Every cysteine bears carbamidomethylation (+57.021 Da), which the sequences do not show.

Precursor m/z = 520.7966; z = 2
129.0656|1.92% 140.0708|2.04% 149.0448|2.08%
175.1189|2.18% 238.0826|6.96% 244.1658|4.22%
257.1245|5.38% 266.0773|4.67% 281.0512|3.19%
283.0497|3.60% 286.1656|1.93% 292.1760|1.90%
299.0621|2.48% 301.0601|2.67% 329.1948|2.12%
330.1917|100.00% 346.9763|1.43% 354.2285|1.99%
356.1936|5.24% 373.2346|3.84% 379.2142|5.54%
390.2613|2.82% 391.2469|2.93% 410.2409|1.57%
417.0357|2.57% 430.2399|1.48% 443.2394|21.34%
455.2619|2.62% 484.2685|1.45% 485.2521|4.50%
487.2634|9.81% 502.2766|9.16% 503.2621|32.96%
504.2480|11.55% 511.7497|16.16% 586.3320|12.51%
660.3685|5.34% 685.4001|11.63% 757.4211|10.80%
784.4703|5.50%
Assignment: GAQVVVGTPGR, firm, 99%
Modified residues: none
Formula: C44H77N15O14
Calculated mass: 1039.5774 Da
Intensity explained: 18%
From protein: ATP-dependent RNA helicase DeaD (deaD, P9WH05)
Species: Mycobacterium tuberculosis
Residues the ladder does not order: G1-A2, P9-G10
Peak labels: 175.1189 y_1; 329.1948 y_3; 430.2399 y_4; 487.2634 y_5; 586.3320 y_6; 685.4001 y_7; 784.4703 y_8; 129.0656 b_2; 257.1245 b_3; 356.1936 b_4; 455.2619 b_5

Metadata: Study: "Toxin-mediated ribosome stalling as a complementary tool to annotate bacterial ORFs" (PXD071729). Sample from Mycobacterium tuberculosis H37Rv. The peptides come from proteins digested with trypsin. The mass spectrometer used for acquisition was Orbitrap Eclipse.